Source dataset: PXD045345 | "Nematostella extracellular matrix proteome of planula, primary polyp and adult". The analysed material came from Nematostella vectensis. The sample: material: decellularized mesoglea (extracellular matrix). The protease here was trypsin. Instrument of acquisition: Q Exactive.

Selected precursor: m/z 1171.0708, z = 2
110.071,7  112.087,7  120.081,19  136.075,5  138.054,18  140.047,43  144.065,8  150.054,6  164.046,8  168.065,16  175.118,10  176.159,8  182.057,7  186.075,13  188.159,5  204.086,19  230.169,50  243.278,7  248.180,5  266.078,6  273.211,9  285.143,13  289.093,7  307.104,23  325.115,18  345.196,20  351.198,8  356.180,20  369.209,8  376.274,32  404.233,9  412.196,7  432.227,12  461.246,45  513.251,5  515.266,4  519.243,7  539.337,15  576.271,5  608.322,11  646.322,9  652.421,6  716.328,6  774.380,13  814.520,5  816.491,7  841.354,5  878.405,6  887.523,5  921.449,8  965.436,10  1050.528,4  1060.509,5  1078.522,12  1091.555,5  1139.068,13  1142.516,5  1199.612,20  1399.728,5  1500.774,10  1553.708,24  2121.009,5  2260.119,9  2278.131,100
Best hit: [TMT6plex]-DSM[Oxidation]FDTSLPWQLVDSAAGR, 0.99
Mods: a TMT 6/10/11-plex tag on the N-terminus and oxidation on M3 | Chemical formula: C99[13C]4H158N25[15N]O34S | Theoretical neutral mass: 2340.1259 Da | Intensity explained: 35% | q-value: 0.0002 | From protein: PB1 domain-containing protein (NEMVEDRAFT_v1g243127, A7S631) | Protein positions: 514-532 | Species: Nematostella vectensis | Precursor neutral mass: 2340.127 Da
Peaks accounted for: 112.087 is R-NH3 immonium | 120.081 is F immonium | 175.118 is y1 | 230.169 is cleaved tag | 345.196 is b1 | 404.233 is a2 | 412.196 is int PWQ | 432.227 is b2 | 461.246 is y5 | 515.266 is b3-CH4SO | 576.271 is y6 | 841.354 is b5 | 878.405 is b6-CH4SO | 965.436 is b7-CH4SO | 1078.522 is b8-CH4SO | 1139.068 is prec-CH4SO++ | 1142.516 is b8 | 1199.612 is y11 | 1399.728 is y13 | 1500.774 is y14 | 1553.708 is b11